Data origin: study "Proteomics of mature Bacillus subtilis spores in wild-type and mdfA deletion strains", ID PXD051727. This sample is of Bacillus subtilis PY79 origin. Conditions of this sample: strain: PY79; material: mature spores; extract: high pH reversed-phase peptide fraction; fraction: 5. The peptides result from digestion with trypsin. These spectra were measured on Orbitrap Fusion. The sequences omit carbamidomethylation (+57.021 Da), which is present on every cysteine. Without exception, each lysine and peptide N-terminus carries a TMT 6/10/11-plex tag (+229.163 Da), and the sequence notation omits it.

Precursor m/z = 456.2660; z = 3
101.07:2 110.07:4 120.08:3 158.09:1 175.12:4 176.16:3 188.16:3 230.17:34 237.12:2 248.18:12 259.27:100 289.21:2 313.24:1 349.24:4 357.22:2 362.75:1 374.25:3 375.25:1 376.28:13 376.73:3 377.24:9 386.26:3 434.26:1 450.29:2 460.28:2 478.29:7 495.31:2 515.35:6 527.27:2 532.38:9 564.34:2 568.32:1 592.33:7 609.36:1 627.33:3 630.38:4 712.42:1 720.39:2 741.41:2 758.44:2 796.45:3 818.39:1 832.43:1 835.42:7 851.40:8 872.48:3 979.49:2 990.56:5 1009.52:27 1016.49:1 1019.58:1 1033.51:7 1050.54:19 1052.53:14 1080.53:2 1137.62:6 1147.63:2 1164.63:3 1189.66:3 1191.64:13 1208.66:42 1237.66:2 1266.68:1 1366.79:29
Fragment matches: 230.17 intact tag | 1366.79 precursor | 376.28 y1 | 377.24 b1 | 532.38 y2 | 478.29 b2 | 592.33 b3 | 835.42 b5 | 515.35 y2-NH3 | 990.56 y6 | 630.38 y3-NH3 | 349.24 a1 | 120.08 immonium F | 872.48 y5-NH3 | 460.28 b2-H2O | 720.39 b4 | 101.07 immonium Q | 564.34 a3 | 758.44 y4-NH3 | 450.29 a2 | 818.39 b5-NH3
Candidate peptides:
1. FTNQDRK (prob. 99%)
Monoisotopic mass: 1365.7770 Da | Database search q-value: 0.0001 | Protein match: Bifunctional malic/malolactic enzyme (ytsJ, O34962) | Location: 238-244